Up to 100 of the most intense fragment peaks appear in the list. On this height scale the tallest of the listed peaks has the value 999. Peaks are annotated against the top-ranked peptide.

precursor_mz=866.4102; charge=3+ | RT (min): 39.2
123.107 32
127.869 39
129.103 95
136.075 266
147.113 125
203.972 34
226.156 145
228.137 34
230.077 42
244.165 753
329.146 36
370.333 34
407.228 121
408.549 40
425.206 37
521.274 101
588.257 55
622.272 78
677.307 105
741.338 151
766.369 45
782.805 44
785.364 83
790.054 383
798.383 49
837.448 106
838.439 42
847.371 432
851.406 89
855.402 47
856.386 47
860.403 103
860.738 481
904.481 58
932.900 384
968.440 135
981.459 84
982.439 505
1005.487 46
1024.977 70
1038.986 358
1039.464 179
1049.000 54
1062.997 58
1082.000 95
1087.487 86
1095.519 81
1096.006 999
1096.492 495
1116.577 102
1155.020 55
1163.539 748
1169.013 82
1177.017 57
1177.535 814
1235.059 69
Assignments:
- b19^2, 1096.006
- b20^2, 1177.535
- y2, 244.165
- b17^2, 982.439
- p-NH3^3, 860.738
- b14^2, 847.371
- b16^2, 932.900
- y20^3, 790.054
- b18^2, 1038.986
- Imm-Y, 136.075
- b12^2, 741.338
- y2-H2O, 226.156
- y1, 147.113
- y3, 407.228
- b11^2, 677.307
- p-H2O^3, 860.403
- y10, 1116.577
- y4, 521.274
- y1-H2O, 129.103
- b19-NH3^2, 1087.487
- b20-NH3^2, 1169.013
- y8, 904.481
- b5, 588.257
- y17^2, 1005.487
- b2, 230.077
- b3, 329.146
- internal LN, 228.137
Interpretation: NDVCRPGRYYEQPDNGVLNYPK - near certain
Chemical formula: C113H169N33O36S
Theoretical neutral mass: 2596.2129 Da
Precursor mass error: -1.6 ppm
Bonds covered: 12 of 21
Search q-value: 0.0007
Measured neutral mass: 2596.209 Da

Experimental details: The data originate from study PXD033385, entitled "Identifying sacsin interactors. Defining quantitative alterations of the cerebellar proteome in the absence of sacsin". Species listed for the study: Homo sapiens and Mus musculus. Mouse cerebellum lysed in 8 M urea, in-solution trypsin digestion, label-free nLC-ESI-MS/MS on Orbitrap Exploris 480; sacsin immunoprecipitation eluates from differentiated SH-SY5Y cells analysed on Q Exactive HF. Conditions of this sample: strain: C57BL/6; material: cerebellum; genotype: wild type; extract: whole tissue lysate (8 M urea); method: Orbitrap Exploris 480. The protein sample was treated with trypsin for digestion. Note that fragmentation was by HCD.